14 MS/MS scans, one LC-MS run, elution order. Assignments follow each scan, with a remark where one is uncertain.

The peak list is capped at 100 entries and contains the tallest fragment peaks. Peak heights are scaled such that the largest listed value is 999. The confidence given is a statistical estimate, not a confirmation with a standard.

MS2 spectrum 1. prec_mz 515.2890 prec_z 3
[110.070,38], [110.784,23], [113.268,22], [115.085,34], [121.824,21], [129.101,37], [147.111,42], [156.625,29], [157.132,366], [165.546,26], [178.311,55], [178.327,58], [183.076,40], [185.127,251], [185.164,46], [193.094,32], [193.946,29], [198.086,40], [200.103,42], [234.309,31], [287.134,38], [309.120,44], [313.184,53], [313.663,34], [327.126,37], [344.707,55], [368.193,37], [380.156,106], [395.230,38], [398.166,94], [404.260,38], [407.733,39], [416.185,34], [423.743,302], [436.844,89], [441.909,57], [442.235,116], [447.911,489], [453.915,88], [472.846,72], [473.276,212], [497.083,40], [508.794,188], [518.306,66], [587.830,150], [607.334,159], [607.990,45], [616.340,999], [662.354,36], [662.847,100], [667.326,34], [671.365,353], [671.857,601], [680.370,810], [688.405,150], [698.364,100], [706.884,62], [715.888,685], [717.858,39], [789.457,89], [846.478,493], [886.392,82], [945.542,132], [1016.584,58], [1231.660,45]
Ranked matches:
  LAQGGTAVGTGLNTRK - 0.99
Formula: C64H114N22O22
Backbone bonds with an ion: 12 of 15
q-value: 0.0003
Ion assignments:
129.101 y1-H2O+
147.111 y1+
157.132 a2+
185.127 b2+
200.103 int AQ
287.134 int GGTA
313.184 b3+
344.707 y6++
395.230 y7++
404.260 y3+
423.743 y8++
453.915 y14+++
473.276 y9++
508.794 y10++
518.306 y4+
587.830 y12++
607.334 y13-H2O++
616.340 y13++
671.365 y14-H2O++
671.857 y14-NH3++
680.370 y14++
688.405 y6+
706.884 y15-H2O++
715.888 y15++
789.457 y7+
846.478 y8+
945.542 y9+
1016.584 y10+
1231.660 y13+

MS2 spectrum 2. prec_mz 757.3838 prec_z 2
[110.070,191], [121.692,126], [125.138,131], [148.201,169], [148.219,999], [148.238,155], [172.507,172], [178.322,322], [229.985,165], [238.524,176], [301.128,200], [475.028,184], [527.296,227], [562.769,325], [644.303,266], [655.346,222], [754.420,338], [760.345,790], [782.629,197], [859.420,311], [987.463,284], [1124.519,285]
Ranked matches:
  LLYHQVPSEQDGK - 0.90
Formula: C67H104N18O22
Backbone bonds with an ion: 5 of 12
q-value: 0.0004
Ion assignments:
110.070 immonium H
301.128 int YH
527.296 b4+
562.769 y10++
644.303 y11++
655.346 b5+
754.420 b6+
760.345 y7+
859.420 y8+
987.463 y9+
1124.519 y10+

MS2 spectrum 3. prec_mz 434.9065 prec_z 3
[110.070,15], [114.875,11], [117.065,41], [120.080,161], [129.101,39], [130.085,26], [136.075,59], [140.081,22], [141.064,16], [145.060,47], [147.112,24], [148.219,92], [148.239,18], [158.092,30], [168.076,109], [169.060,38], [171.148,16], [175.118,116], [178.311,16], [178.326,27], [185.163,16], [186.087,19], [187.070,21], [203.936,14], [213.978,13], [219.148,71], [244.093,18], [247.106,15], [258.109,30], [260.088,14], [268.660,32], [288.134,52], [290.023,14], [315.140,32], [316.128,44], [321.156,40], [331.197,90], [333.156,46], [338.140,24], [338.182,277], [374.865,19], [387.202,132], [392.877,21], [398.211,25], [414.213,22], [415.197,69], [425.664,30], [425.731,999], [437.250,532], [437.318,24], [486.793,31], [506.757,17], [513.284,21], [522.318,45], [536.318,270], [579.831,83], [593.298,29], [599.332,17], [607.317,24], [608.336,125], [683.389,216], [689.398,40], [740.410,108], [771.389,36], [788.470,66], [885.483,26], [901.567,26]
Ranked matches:
  SGDAAIVKMVPSK - 0.90
Formula: C56H99N15O18S
Backbone bonds with an ion: 9 of 12
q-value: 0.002
Ion assignments:
117.065 a2+
129.101 y1-H2O+
130.085 y1-NH3+
145.060 b2+
147.112 y1+
260.088 b3+
331.197 y3+
486.793 y9++
522.318 y10++
579.831 y11++
599.332 y12-H2O++
608.336 y12++
689.398 y6+
788.470 y7+
901.567 y8+

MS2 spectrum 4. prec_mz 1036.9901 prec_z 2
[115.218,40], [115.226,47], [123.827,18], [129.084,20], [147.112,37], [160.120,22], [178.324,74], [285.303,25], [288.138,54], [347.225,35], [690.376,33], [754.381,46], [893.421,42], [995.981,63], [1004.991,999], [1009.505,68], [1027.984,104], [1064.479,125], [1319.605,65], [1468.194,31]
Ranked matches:
  GMVFSEEQRPGTPM[+15.9949]YTVK - 0.90
Formula: C90H141N23O29S2
Backbone bonds with an ion: 5 of 17
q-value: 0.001
Ion assignments:
147.112 y1+
288.138 b3+
347.225 y3+
754.381 y6+
893.421 y15++
1004.991 precursor-CH4SO++
1009.505 y9+
1027.984 precursor-H2O++
1064.479 b9+
1319.605 b12+

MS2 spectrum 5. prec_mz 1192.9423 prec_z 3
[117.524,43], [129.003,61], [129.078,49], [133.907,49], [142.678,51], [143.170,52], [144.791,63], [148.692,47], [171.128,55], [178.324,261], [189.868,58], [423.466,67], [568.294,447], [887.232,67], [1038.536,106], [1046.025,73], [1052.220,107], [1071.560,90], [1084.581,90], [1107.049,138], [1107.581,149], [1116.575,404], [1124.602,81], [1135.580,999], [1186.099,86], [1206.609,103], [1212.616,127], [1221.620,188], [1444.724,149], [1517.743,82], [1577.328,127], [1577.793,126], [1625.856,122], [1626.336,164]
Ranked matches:
  GTAPPPPAPPAQRPPSTASASVYATAPPTPAQPGQSR - 0.60
Ion assignments:
568.294 y11++
1038.536 y10+
1116.575 y34+++
1135.580 y11+
1186.099 b25++
1206.609 y12+
1212.616 b26-H2O++
1221.620 b26++
1444.724 y29++
1577.328 y32++
1625.856 y33++

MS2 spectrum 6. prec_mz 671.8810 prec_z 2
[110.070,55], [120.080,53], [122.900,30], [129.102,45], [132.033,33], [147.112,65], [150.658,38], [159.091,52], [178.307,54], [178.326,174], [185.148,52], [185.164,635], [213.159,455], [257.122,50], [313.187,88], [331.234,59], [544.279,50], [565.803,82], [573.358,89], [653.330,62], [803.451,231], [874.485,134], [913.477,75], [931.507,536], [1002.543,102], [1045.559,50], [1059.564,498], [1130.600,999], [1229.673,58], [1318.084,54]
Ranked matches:
  LVAGAGATELELAK - 0.99
Formula: C59H103N15O20
Backbone bonds with an ion: 10 of 13
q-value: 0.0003
Ion assignments:
129.102 y1-H2O+
147.112 y1+
185.164 a2+
213.159 b2+
257.122 int AGAG
331.234 y3+
565.803 y12++
573.358 y5+
803.451 y7+
874.485 y8+
931.507 y9+
1002.543 y10+
1059.564 y11+
1130.600 y12+
1229.673 y13+

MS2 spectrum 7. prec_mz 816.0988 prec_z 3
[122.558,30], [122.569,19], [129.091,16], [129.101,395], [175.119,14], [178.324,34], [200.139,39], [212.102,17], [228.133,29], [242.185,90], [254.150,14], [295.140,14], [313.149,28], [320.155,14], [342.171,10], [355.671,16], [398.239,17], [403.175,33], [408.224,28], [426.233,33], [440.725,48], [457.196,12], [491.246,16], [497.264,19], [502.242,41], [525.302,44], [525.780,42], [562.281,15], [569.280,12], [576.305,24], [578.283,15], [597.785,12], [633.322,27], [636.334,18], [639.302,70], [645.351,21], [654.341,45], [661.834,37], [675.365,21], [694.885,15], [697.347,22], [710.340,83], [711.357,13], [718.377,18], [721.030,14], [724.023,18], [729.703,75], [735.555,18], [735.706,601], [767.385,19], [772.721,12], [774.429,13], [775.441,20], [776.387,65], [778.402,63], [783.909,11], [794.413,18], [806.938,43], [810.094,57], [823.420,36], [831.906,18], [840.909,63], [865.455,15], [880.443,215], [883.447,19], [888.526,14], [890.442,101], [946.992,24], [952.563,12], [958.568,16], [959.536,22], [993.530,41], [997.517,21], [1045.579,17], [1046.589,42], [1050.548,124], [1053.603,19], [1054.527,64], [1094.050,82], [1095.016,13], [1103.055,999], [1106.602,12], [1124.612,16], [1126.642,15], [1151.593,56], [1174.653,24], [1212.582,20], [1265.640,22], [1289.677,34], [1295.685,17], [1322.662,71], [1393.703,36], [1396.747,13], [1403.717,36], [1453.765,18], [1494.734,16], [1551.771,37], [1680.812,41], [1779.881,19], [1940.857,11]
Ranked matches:
  IKPGGTIVEGTAGNTGIGLAHVC[+125.0477]R - 0.99
Formula: C105H176N32O33S
Backbone bonds with an ion: 22 of 23
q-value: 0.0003
Ion assignments:
175.119 y1+
212.102 int PGG
228.133 int GIG
242.185 b2+
313.149 int PGGT
320.155 y4++
355.671 y5++
403.175 y2+
426.233 int PGGTI
440.725 y7++
497.264 y8++
502.242 y3+
525.302 int PGGTIV
525.780 y9++
576.305 y10++
633.322 y11++
639.302 y4+
661.834 y12++
697.347 y13++
710.340 y5+
718.377 b16-H2O++
735.706 y22+++
767.385 y15-H2O++
776.387 y15++
778.402 y23+++
810.094 precursor-H2O+++
823.420 y6+
831.906 y16-H2O++
840.909 y16++
880.443 y7+
890.442 y17++
946.992 y18++
993.530 y8+
997.517 y19++
1050.548 y9+
1053.603 b11+
1054.527 y21++
1094.050 y22-H2O++
1103.055 y22++
1106.602 b12-H2O+
1124.612 b12+
1151.593 y10+
1265.640 y11+
1295.685 b14+
1322.662 y12+
1393.703 y13+
1396.747 b15+
1453.765 b16+
1494.734 y14+
1551.771 y15+
1680.812 y16+
1779.881 y17+

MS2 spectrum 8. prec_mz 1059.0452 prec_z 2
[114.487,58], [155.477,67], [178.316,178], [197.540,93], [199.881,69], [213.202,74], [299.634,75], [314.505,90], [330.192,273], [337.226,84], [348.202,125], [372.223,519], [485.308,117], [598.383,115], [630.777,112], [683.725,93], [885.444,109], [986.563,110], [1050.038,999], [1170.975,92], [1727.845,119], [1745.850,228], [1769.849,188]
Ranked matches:
  HPIPNTDDSDSVQIIIPQK - 0.30
  HPIPNTDDSDSVQIILPQK - 0.30
The I/L forms fit the peaks equally well.
Ion assignments (top candidate):
330.192 b3-H2O+
348.202 b3+
372.223 y3+
485.308 y4+
598.383 y5+
630.777 b12-H2O++
885.444 y16++
1050.038 precursor-H2O++
1727.845 b16-H2O+
1745.850 b16+

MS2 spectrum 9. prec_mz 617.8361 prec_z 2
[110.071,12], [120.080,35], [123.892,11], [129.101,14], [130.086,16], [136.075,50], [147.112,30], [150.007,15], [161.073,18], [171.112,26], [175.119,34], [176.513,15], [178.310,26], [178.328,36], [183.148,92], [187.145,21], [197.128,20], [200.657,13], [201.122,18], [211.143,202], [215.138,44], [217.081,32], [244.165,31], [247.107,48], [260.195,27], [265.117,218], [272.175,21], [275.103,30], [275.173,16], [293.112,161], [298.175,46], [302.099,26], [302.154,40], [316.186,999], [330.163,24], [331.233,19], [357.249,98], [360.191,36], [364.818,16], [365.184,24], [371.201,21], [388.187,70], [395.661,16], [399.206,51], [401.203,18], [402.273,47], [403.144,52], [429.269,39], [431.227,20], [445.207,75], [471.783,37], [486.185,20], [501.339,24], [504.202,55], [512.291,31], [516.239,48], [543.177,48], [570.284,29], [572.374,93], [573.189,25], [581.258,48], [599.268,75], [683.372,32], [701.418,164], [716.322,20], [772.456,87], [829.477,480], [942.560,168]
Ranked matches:
  EYLGAEAVAALK - 0.99
Formula: C56H91N13O18
Backbone bonds with an ion: 10 of 11
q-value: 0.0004
Ion assignments:
129.101 y1-H2O+
130.086 y1-NH3+
136.075 immonium Y
147.112 y1+
171.112 int LG
260.195 y2+
265.117 a2+
275.103 b2-H2O+
293.112 b2+
331.233 y3+
388.187 b3-H2O+
402.273 y4+
445.207 b4-H2O+
471.783 y10++
501.339 y5+
516.239 b5-H2O+
572.374 y6+
701.418 y7+
716.322 b7-H2O+
772.456 y8+
829.477 y9+
942.560 y10+

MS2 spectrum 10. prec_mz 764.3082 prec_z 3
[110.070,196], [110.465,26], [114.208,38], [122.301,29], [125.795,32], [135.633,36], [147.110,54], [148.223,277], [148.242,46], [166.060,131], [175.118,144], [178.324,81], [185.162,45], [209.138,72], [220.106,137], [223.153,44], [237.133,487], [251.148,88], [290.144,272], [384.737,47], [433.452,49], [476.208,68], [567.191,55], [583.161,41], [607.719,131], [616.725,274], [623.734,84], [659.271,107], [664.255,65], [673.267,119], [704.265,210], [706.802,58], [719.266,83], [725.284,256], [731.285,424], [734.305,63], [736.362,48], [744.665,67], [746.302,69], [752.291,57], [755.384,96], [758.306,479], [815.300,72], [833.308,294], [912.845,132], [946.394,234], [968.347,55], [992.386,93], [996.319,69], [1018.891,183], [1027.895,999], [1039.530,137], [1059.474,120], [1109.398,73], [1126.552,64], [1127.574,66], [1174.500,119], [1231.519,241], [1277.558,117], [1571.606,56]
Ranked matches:
  VHTEC[+125.0477]C[+125.0477]HGDLLEC[+125.0477]ADDR - 0.99
Formula: C93H139N27O35S3
Backbone bonds with an ion: 12 of 16
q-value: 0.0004
Ion assignments:
110.070 immonium H
175.118 y1+
209.138 a2+
237.133 b2+
290.144 y2+
476.208 y4+
607.719 b9-H2O++
616.725 b9++
664.255 b10-H2O++
673.267 b10++
704.265 y5+
731.285 y16+++
758.306 precursor-H2O+++
815.300 y6-H2O+
833.308 y6+
912.845 y13++
946.394 y7+
992.386 b15-H2O++
1018.891 y15-H2O++
1027.895 y15++
1059.474 y8+
1174.500 y9+
1231.519 y10+

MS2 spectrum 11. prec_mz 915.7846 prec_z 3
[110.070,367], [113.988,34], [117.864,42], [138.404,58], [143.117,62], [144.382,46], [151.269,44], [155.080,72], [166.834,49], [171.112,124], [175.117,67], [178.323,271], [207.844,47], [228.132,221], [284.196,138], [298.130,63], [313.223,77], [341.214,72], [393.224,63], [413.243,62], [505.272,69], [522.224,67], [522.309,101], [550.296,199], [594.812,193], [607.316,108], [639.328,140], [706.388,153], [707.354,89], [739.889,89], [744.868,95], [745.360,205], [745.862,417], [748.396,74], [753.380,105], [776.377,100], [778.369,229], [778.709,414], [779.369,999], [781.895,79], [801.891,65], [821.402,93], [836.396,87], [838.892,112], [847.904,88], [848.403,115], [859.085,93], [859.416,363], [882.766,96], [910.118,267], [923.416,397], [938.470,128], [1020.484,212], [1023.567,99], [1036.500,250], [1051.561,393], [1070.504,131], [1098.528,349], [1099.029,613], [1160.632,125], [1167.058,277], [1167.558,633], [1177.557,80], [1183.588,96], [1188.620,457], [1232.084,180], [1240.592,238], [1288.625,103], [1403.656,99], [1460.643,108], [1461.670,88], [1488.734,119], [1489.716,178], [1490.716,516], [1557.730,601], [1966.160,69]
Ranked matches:
  VALEHGVTMIHPGYGFLSENAEFAR - 0.99
Formula: C124H185N33O36S
Backbone bonds with an ion: 19 of 24
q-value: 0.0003
Ion assignments:
110.070 immonium H
143.117 a2+
155.080 int PG
171.112 b2+
175.117 y1+
284.196 b3+
393.224 y3+
413.243 b4+
550.296 b5+
594.812 b11++
607.316 b6+
706.388 b7+
707.354 y6+
753.380 b14++
779.369 y14++
781.895 b15++
836.396 y7+
838.892 y15-H2O++
847.904 y15++
848.403 y15++ M+1
859.085 y23+++
882.766 y24+++
910.118 precursor-NH3+++
923.416 y8+
938.470 b9+
1020.484 y18++
1023.567 a10+
1036.500 y9+
1051.561 b10+
1098.528 y20++
1099.029 y20++ M+1
1167.058 y21++
1167.558 y21++ M+1
1183.588 y10+
1188.620 b11+
1240.592 y11+
1403.656 y12+
1557.730 y14+

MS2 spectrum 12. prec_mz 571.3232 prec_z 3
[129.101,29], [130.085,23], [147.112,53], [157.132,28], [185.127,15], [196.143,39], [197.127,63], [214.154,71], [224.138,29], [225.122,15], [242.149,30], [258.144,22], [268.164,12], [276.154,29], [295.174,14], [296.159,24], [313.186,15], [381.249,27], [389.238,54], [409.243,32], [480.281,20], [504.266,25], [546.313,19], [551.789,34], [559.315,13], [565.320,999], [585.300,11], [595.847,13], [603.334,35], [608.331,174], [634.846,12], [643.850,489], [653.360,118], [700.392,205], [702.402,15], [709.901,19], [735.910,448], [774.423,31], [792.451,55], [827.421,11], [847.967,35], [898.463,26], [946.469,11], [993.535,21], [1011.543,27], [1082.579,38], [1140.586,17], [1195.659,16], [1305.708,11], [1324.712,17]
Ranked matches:
  QLALALRDEVVDLEK - 0.99
Formula: C75H130N20O25
Backbone bonds with an ion: 13 of 14
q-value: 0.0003
Ion assignments:
129.101 y1-H2O+
130.085 y1-NH3+
147.112 y1+
157.132 int LA-CO
185.127 int LA
214.154 a2+
224.138 b2-H2O+
225.122 b2-NH3+
242.149 b2+
258.144 y2-H2O+
276.154 y2+
295.174 b3-H2O+
296.159 b3-NH3+
313.186 b3+
389.238 y3+
409.243 b4-NH3+
480.281 b5-NH3+
504.266 y4+
546.313 b10-H2O++
551.789 y9++
565.320 precursor-H2O+++
595.847 b11-H2O++
603.334 y5+
608.331 y10++
634.846 y11-H2O++
643.850 y11++
653.360 b12-H2O++
700.392 y12++
702.402 y6+
709.901 b13-H2O++
735.910 y13++
774.423 b14-H2O++
792.451 y14++
946.469 y8+
993.535 b9-NH3+
1305.708 b12-H2O+

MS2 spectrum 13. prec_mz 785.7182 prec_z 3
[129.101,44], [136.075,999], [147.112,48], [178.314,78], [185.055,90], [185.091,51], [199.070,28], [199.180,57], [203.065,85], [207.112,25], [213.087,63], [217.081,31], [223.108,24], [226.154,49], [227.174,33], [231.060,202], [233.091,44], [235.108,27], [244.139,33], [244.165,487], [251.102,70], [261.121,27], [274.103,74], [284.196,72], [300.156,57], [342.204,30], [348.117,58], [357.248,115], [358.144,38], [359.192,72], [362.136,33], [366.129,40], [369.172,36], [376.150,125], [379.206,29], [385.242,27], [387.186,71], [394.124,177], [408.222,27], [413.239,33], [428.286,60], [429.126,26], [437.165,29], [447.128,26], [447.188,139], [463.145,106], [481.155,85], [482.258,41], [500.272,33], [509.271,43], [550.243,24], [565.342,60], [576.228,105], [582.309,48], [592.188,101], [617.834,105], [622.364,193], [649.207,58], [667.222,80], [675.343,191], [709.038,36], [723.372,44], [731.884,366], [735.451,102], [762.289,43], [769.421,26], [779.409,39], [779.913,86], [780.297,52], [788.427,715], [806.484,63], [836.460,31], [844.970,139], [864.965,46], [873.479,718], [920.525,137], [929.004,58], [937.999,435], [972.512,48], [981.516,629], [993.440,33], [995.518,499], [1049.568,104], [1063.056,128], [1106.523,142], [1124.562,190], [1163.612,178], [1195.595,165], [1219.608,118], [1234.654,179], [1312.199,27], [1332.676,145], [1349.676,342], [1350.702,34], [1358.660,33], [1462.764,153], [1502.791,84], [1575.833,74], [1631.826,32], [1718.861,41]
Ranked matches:
  DDYSEGILLDANENALGHALPK - 0.99
Formula: C102H159N27O37
Backbone bonds with an ion: 20 of 21
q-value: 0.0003
Ion assignments:
129.101 y1-H2O+
136.075 immonium Y
147.112 y1+
199.070 int SE-H2O
199.180 int IL-CO
203.065 a2+
217.081 int SE
223.108 int YS-CO
226.154 y2-H2O+
227.174 int IL
231.060 b2+
233.091 int YS-H2O
244.165 y2+
251.102 int YS
274.103 int SEG
284.196 int GIL
300.156 int EGI
342.204 int LLD
357.248 y3+
366.129 a3+
379.206 int ALGH
387.186 int SEGI
394.124 b3+
413.239 int EGIL
428.286 y4+
437.165 int YSEG
463.145 b4-H2O+
481.155 b4+
565.342 y5+
582.309 y11++
592.188 b5-H2O+
617.834 y12++
622.364 y6+
649.207 b6-H2O+
667.222 b6+
675.343 y13++
709.038 y20+++
723.372 y14-NH3++
731.884 y14++
735.451 y7+
762.289 b7-H2O+
779.913 y15-NH3++
780.297 b7+
788.427 y15++
806.484 y8+
836.460 y16-NH3++
844.970 y16++
864.965 y17-NH3++
873.479 y17++
920.525 y9+
929.004 y18-H2O++
937.999 y18++
972.512 y19-H2O++
981.516 y19++
1049.568 y10+
1063.056 y20++
1163.612 y11+
1234.654 y12+
1349.676 y13+
1462.764 y14+
1575.833 y15+

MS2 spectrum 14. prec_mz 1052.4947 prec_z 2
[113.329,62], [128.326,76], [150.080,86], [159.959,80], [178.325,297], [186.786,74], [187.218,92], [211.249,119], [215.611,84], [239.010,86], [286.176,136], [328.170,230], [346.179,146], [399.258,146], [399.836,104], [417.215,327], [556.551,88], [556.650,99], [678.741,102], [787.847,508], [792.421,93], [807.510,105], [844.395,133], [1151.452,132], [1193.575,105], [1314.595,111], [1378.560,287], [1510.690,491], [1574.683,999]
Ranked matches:
  MTLALPVGAVM[+15.9949]NC[+125.0477]ADNSGAK - 0.90
Formula: C87H146N24O30S3
Backbone bonds with an ion: 5 of 19
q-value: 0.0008
Ion assignments:
286.176 int TLA
328.170 b3-H2O+
346.179 b3+
399.258 int TLAL
417.215 b4+
787.847 y15++
844.395 y16++
1151.452 y10+
1378.560 y13+
1510.690 y15-CH4SO+
1574.683 y15+

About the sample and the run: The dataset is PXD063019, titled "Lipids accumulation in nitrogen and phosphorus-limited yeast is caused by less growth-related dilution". Species in the dataset: Yarrowia lipolytica and Rhodotorula toruloides. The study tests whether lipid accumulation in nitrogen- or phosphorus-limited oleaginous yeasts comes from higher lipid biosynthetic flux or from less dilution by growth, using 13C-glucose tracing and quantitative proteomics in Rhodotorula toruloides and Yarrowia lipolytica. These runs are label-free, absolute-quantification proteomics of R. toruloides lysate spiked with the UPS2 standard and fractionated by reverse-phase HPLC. The sample: strain: IFO0880; material: cells; method: label-free data-dependent acquisition, Orbitrap Fusion Lumos. Protease for the digest: trypsin. Fragmentation technique: HCD.